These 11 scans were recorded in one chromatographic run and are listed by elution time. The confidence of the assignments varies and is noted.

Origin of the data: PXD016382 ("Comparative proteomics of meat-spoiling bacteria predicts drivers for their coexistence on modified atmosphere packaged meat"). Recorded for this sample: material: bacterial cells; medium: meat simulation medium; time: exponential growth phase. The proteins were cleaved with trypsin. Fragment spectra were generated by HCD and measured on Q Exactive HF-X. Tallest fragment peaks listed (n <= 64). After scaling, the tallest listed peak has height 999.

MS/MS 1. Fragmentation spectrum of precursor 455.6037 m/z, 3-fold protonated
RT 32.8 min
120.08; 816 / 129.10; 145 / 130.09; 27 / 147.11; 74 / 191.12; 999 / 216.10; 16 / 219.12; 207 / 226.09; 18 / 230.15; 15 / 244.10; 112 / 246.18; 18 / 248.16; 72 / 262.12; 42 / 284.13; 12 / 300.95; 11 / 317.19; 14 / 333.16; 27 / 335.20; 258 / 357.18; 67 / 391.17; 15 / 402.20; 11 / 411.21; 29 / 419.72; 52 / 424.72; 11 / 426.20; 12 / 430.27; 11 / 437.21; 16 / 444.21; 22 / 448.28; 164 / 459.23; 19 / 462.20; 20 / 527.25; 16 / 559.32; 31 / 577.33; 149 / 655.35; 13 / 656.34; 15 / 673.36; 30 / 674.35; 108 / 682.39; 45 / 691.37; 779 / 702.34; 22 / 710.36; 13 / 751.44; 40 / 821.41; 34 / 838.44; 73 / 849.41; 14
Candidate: no confident match

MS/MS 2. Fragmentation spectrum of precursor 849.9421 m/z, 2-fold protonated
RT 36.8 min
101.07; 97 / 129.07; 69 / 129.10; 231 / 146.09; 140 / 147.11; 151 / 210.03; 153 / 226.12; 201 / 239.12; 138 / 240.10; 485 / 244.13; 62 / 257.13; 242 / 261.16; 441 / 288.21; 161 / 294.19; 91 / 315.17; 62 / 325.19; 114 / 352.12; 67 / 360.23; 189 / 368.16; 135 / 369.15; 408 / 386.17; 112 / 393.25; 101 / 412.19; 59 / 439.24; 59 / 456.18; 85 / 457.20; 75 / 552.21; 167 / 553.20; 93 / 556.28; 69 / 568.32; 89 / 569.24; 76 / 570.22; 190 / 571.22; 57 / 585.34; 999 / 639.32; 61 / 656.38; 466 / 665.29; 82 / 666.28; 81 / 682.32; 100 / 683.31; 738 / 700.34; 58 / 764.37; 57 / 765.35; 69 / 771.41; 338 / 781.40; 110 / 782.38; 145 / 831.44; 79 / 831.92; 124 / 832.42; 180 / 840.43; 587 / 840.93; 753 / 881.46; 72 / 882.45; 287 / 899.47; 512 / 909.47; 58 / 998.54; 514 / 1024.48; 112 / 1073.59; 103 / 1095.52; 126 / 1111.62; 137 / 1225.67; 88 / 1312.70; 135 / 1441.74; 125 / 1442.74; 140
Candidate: QQESNLVQDAPQVNK picked at isotope +1 (secure)
Mods: none; Calculated mass: 1696.8380 Da; Intensity explained: 82%; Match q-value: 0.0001; Source protein: Uncharacterized protein (CKN69_01245, A0A7Z8D0J4); Residues: 33-47
Peak identities: a1 (101.07); y1-H2O (129.10); y1 (147.11); int(PQ) (226.12); b2-H2O (239.12); b2-NH3 (240.10); y2-NH3 (244.13); b2 (257.13); y2 (261.16); int(SNL) (315.17); int(PQV) (325.19); y3 (360.23); b3-H2O (368.16); b3-NH3 (369.15); b3 (386.17); int(QDAP) (412.19); b4-NH3 (456.18); y5-NH3 (568.32); b5-H2O (569.24); b5-NH3 (570.22); y5 (585.34); y6 (656.38); b6-H2O (682.32); b6-NH3 (683.31); b6 (700.34); y7 (771.41); b7-H2O (781.40); b7-NH3 (782.38); precursor-H2O^2 (840.43); precursor-H2O^2 13C (840.93); y8-H2O (881.46); y8-NH3 (882.45); y8 (899.47); y9 (998.54); b9-H2O (1024.48); b10-H2O (1095.52); y10 (1111.62); y11 (1225.67); y12 (1312.70); y13 (1441.74); y13 13C (1442.74)

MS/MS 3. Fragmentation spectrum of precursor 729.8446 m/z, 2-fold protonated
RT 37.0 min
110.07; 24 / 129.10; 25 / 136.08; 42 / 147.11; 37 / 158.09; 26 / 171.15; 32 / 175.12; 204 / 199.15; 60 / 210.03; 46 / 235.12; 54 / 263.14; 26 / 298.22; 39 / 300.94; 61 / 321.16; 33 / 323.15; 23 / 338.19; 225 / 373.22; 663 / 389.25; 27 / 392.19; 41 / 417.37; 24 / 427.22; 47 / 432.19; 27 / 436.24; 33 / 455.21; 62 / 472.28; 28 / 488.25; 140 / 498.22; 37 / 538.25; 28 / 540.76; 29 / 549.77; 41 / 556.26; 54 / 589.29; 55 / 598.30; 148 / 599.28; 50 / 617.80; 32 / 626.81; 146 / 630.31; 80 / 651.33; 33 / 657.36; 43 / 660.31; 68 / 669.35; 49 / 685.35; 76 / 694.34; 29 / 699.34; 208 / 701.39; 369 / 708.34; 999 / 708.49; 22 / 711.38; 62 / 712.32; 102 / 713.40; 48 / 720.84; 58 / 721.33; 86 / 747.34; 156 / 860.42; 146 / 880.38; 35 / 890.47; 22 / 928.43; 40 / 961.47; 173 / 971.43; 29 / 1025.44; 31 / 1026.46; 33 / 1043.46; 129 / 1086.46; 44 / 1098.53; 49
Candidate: [Carbamyl]-YGPHTLSGDDPTR (probable)
Mods: carbamylation on the N-terminus; Calculated mass: 1457.6535 Da; Intensity explained: 42%; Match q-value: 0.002
Peak identities: imm(H) (110.07); imm(Y) (136.08); y1-NH3 (158.09); y1 (175.12); int(PH) (235.12); y3 (373.22); y4 (488.25); b4 (498.22); y10-H2O^2 (540.76); y10^2 (549.77); y11-H2O^2 (589.29); y11^2 (598.30); y12-H2O^2 (617.80); y12^2 (626.81); y6 (660.31); b6-H2O (694.34); precursor-H2O^2 (720.84); precursor-NH3^2 (721.33); y7 (747.34); y8 (860.42); y9 (961.47); b9 (971.43); b10 (1086.46); y10 (1098.53)

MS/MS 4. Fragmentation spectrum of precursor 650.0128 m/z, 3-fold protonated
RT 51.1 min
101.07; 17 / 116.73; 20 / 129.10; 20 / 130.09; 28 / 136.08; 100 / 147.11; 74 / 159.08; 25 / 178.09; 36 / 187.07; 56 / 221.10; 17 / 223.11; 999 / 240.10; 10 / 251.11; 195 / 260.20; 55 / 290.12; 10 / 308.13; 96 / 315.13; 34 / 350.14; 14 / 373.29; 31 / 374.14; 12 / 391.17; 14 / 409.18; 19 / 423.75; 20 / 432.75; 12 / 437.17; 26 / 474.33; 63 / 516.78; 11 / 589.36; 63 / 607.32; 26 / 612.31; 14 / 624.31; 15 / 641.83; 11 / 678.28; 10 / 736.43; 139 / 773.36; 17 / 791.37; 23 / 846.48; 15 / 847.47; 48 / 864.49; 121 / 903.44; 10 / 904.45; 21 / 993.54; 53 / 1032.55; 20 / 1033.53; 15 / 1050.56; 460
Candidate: VHELAPDVAIDSNPLW[Oxidation]R (outside chance)
Peak identities: b12^2 (624.31); y7 (903.44)

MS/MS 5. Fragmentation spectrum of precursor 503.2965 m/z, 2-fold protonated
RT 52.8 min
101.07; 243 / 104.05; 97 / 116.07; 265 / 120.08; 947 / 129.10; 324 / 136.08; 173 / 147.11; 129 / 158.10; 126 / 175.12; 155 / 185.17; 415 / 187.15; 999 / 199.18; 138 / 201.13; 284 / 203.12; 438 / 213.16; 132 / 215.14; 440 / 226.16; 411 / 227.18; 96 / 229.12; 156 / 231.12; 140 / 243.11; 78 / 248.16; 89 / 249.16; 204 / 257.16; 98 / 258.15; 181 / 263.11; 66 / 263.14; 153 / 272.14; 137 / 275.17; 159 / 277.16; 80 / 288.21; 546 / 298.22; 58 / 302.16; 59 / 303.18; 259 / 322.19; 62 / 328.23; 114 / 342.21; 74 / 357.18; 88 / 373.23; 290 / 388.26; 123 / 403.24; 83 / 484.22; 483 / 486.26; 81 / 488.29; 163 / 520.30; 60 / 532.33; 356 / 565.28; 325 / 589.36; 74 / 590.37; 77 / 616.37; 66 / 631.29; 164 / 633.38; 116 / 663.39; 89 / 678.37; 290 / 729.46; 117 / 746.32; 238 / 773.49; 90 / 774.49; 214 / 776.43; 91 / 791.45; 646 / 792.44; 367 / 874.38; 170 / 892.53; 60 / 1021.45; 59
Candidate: TILLFDGAR (secure)
Mods: none; Calculated mass: 1004.5655 Da; Intensity explained: 31%; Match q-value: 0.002; Termini: one end was not made by the enzyme
Peak identities: imm(F) (120.08); y1 (175.12); a2 (187.15); b2 (215.14); y3 (303.18); b3 (328.23); y5 (565.28); y6 (678.37); y7 (791.45)

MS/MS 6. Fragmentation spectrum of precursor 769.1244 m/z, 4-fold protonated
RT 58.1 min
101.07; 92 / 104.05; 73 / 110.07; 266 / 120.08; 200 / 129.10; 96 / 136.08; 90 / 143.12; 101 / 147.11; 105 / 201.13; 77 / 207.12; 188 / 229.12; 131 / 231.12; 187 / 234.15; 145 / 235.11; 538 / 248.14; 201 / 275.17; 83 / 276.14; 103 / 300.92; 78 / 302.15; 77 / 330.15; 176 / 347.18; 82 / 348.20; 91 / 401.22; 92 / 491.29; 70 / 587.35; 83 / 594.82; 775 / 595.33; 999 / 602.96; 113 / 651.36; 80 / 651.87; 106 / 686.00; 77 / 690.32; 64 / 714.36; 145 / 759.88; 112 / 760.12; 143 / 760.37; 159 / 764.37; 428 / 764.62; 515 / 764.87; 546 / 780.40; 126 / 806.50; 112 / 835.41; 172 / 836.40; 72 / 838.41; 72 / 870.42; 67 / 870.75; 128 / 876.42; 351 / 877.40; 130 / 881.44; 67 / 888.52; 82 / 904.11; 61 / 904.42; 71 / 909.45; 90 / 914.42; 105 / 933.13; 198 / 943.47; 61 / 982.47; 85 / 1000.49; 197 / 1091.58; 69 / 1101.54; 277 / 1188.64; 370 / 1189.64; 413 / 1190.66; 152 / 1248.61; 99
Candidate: QFAVNEQDVREEIEHFTGYGTMGSISK picked at isotope +1 (favoured); QFAVN[Deamidated]EQDVREEIEHFTGYGTMGSISK (outside chance)
Either deamidation, or the instrument picked a heavier isotope.
Peak identities for the leading candidate: a1 (101.07); imm(M) (104.05); imm(H) (110.07); imm(F) (120.08); y1-H2O (129.10); imm(Y) (136.08); y1 (147.11); y2 (234.15); a2 (248.14); b2 (276.14); b3-NH3 (330.15); b3 (347.18); y5 (491.29); y19^3 (714.36); precursor-H2O^4 (764.37); precursor-NH3^4 (764.62); precursor-NH3^4 13C (764.87); y8 (780.40); b14-H2O^2 (835.41); y22^3 (838.41); y16-NH3^2 (870.42); y23^3 (876.42); b15-NH3^2 (904.42); y24^3 (909.45); b8-H2O (914.42); y25^3 (933.13); y9 (943.47); y10-H2O (982.47); y10 (1000.49); y11 (1101.54); y12 (1248.61)

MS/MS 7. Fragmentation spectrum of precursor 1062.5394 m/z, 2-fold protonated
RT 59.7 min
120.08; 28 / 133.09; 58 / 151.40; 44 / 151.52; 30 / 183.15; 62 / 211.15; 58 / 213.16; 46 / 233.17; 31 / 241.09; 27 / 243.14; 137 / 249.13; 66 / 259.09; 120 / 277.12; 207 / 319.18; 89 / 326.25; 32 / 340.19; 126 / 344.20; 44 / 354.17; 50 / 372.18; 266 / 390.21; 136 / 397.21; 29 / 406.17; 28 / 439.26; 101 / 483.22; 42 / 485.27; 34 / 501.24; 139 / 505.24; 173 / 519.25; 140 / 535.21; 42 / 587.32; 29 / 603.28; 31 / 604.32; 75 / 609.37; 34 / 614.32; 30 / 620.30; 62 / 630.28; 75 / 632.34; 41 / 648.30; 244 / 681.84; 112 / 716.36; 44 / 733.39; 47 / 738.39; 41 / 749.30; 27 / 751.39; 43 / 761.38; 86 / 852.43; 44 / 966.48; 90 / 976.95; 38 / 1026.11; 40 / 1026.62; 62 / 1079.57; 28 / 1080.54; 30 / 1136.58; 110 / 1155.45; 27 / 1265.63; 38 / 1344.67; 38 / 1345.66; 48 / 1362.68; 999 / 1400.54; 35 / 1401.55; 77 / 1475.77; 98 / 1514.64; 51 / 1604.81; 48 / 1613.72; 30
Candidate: EFIEELPEGLNTFVGESGR picked at isotope +1 (secure)
Mods: none; Calculated mass: 2122.0219 Da; Intensity explained: 78%; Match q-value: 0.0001; Source protein: Thiol reductant ABC exporter subunit CydD (cydD, A0A2R7ZYA6); Residues: 454-472
Peak identities: imm(F) (120.08); int(LP-CO) (183.15); int(LP) (211.15); int(EE-H2O) (241.09); int(IE) (243.14); a2 (249.13); int(EE) (259.09); b2 (277.12); y3 (319.18); int(ELP) (340.19); int(IEE-H2O) (354.17); int(IEE) (372.18); b3 (390.21); int(LPEG) (397.21); int(IEEL) (485.27); b4-H2O (501.24); y5 (505.24); b4 (519.25); y6 (604.32); a5 (620.30); b5-H2O (630.28); b5 (648.30); y13^2 (681.84); a6 (733.39); y14^2 (738.39); b6 (761.38); y8 (852.43); y9 (966.48); y10 (1079.57); y11 (1136.58); y12 (1265.63); y13-H2O (1344.67); y13-NH3 (1345.66); y13 (1362.68); y14 (1475.77); y15 (1604.81)

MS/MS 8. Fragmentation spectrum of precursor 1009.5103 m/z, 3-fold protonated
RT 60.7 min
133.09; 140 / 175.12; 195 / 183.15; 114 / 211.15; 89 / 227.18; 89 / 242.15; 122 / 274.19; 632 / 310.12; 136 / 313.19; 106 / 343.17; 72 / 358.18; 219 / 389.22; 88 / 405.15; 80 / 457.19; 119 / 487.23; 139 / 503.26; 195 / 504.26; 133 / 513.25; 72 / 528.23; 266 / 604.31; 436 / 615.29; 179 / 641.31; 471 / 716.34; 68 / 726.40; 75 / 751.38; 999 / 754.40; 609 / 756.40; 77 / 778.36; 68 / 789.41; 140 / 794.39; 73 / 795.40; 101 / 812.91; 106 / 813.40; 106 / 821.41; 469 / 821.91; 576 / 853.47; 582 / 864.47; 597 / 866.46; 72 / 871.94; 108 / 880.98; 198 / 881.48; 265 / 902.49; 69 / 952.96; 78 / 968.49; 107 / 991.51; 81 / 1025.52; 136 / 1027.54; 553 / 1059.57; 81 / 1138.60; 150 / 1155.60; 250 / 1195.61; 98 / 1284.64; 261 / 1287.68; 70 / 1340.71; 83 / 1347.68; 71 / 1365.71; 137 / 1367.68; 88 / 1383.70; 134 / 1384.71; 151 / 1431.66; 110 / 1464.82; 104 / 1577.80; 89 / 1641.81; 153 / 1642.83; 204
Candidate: GDHFALLVN[Deamidated]GLGSTPLM[Oxidation]EQYIFTNDVR picked at isotope +2 (probable)
Mods: deamidation on N9 and oxidation on M17; Calculated mass: 3023.4699 Da; Intensity explained: 83%; Source protein: DhaKLM operon coactivator DhaQ (CKN69_02455, A0A4R9CMS6); Residues: 251-277
Peak identities: y1 (175.12); int(PL-CO) (183.15); int(PL) (211.15); int(LL) (227.18); y2 (274.19); b3 (310.12); int(N[Deamidated]GLG) (343.17); int(PLM[Oxidation]) (358.18); y3 (389.22); int(M[Oxidation]EQ) (405.15); b4 (457.19); int(PLM[Oxidation]E) (487.23); y4 (503.26); b10-H2O^2 (504.26); b5 (528.23); y5 (604.31); int(PLM[Oxidation]EQ) (615.29); b6 (641.31); y11^2 (716.34); y6 (751.38); b7 (754.40); int(PLM[Oxidation]EQY) (778.36); y13-CH4SO^2 (789.41); y13-NH3^2 (812.91); y13^2 (821.41); y13^2 13C (821.91); b8 (853.47); y7 (864.47); y14^2 (871.94); b9 (968.49); y17-H2O^2 (991.51); b10 (1025.52); y8 (1027.54); b11 (1138.60); y9 (1155.60); y10 (1284.64); b14-H2O (1365.71); y11-CH4SO (1367.68); b14 (1383.70); b14 13C (1384.71); y11 (1431.66); y13 (1641.81); y13 13C (1642.83)

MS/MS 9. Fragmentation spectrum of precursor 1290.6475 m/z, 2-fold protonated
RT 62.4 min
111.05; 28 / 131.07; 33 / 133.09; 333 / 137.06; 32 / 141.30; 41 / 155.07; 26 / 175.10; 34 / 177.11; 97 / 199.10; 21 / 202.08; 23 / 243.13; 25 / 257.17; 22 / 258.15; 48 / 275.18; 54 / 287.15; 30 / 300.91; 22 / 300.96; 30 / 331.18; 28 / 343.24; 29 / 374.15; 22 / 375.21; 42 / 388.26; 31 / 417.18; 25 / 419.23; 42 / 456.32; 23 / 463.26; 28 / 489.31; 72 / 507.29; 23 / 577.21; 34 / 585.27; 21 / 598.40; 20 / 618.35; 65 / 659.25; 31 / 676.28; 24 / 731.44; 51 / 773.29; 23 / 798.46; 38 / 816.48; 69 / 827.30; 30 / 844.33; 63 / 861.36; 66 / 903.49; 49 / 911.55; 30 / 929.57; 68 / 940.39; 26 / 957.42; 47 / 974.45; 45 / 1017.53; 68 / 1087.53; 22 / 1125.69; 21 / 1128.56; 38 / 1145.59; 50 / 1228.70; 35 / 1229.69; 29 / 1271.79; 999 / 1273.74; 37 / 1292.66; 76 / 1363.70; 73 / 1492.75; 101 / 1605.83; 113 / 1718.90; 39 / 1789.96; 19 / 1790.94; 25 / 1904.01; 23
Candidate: NSTNC[Carbamidomethyl]VNAIIEAFQNGDIETIQK picked at isotope +1 (secure)
Mods: carbamidomethylation on C5; Calculated mass: 2578.2333 Da; Intensity explained: 35%; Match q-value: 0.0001
Peak identities: b2 (202.08); y2-H2O (257.17); y2-NH3 (258.15); y2 (275.18); int(NC[Carbamidomethyl]V) (374.15); y3 (388.26); b4 (417.18); y4 (489.31); b5 (577.21); y5 (618.35); b6-NH3 (659.25); b6 (676.28); y6 (731.44); b8-NH3 (844.33); b8 (861.36); y8 (903.49); b9-NH3 (957.42); b9 (974.45); y9 (1017.53); b10 (1087.53); y10-NH3 (1128.56); y10 (1145.59); y11 (1292.66); y12 (1363.70); y13 (1492.75); y14 (1605.83); y16 (1789.96); y17 (1904.01)

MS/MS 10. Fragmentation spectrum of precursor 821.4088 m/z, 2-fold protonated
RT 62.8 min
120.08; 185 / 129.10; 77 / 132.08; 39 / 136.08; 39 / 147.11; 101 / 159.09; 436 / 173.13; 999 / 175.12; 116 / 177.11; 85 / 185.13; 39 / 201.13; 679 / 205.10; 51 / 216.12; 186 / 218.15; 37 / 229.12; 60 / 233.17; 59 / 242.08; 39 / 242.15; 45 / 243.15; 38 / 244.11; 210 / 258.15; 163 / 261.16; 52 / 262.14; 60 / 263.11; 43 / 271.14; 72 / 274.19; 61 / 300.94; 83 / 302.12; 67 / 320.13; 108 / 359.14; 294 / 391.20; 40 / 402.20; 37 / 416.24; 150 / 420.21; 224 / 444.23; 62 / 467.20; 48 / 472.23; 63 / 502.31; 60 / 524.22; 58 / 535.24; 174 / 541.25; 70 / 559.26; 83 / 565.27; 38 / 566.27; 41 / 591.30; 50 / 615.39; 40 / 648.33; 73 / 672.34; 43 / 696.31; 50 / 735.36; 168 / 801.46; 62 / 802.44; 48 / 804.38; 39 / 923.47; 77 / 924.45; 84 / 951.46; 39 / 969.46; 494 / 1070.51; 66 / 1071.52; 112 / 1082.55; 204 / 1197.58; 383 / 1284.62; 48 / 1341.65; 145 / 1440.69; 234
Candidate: SLGWDLFSSIDGTDK picked at isotope +1 (secure)
Mods: none; Calculated mass: 1639.7730 Da; Intensity explained: 74%; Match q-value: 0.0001
Peak identities: imm(F) (120.08); y1-H2O (129.10); y1 (147.11); imm(W) (159.09); a2 (173.13); b2 (201.13); int(GW-CO) (216.12); int(DL) (229.12); int(LF-CO) (233.17); int(GW) (244.11); b3 (258.15); int(LF) (261.16); y2 (262.14); int(WD) (302.12); int(GWD) (359.14); y4-H2O (402.20); y4 (420.21); b4 (444.23); int(LGWD) (472.23); y5 (535.24); b5-H2O (541.25); b5 (559.26); y6 (648.33); b6 (672.34); y7 (735.36); y8-H2O (804.38); y9-H2O (951.46); y9 (969.46); y10 (1082.55); y11 (1197.58); y13 (1440.69)

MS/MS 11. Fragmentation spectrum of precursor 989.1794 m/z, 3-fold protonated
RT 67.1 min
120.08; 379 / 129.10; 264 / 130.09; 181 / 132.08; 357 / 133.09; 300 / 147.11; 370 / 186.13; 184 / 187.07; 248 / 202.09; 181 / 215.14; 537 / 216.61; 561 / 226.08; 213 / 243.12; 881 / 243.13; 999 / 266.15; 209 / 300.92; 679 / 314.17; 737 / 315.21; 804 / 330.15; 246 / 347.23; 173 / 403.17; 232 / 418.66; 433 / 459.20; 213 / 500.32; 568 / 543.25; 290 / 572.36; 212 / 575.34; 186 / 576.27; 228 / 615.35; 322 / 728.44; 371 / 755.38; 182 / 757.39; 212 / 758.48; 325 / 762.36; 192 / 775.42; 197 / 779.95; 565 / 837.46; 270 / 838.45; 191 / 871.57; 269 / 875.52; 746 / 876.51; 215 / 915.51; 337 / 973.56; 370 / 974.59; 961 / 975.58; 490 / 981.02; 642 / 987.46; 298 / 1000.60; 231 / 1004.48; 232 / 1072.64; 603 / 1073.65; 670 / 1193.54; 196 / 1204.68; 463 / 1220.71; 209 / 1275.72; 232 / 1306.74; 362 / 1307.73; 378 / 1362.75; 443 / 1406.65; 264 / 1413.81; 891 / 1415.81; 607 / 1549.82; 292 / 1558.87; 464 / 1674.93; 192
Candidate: IEAFDNSNIMGVDPVSAMVVFIDGKPAK picked at isotope +1 (secure)
Mods: none; Calculated mass: 2963.4773 Da; Intensity explained: 52%; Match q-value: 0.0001; Source protein: UvrABC system protein C (uvrC, A0A2R8A1T7); Residues: 381-408
Peak identities: imm(F) (120.08); y1-H2O (129.10); y1-NH3 (130.09); y1 (147.11); int(GK) (186.13); int(NS) (202.09); a2 (215.14); b2 (243.13); b3 (314.17); y3 (315.21); int(MGVD) (403.17); y5 (500.32); b5 (576.27); y6 (615.35); y7 (728.44); y15^2 (779.95); y16^2 (837.46); y8 (875.52); y18^2 (915.51); y9 (974.59); y19^2 (981.02); b9-NH3 (987.46); b9 (1004.48); y10 (1073.65); y11 (1204.68); y12 (1275.72); y13 (1362.75); b13 (1406.65); y15 (1558.87)